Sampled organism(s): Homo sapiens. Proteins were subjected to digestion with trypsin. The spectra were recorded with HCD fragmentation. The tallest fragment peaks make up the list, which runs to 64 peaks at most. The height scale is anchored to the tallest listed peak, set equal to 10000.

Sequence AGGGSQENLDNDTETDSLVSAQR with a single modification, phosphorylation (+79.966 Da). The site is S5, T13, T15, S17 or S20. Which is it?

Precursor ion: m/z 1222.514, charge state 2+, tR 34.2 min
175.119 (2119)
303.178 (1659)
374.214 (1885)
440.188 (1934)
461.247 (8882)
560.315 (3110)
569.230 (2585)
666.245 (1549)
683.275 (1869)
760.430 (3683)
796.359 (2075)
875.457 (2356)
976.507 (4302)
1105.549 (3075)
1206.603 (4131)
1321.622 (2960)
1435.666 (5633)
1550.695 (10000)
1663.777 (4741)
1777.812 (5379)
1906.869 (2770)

AGGGS[+79.9663]QENLDNDTETDSLVSAQR, modified at S5. With the modification on S5 there is a fit to y13 at 1435.666, y14 at 1550.695 and y16 at 1777.812; with it on T13 there is not. The signal assigned to y13 at 1435.666, y14 at 1550.695 and y16 at 1777.812 is compatible with S5 and not with T15. Compatible with y13 at 1435.666, y14 at 1550.695 and y16 at 1777.812: S5. Not compatible: S17.

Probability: 0.99
Annotation: y1 175.12, y2 303.18, y3 374.21, b6-H3PO4 440.19, y4 461.25, y5 560.32, b7-H3PO4 569.23, b8-H3PO4 683.28, y7 760.43, b9-H3PO4 796.36, y8 875.46, y9 976.51, y10 1105.55, y11 1206.60, y12 1321.62, y13 1435.67, y14 1550.70, y15 1663.78, y16 1777.81, y17 1906.87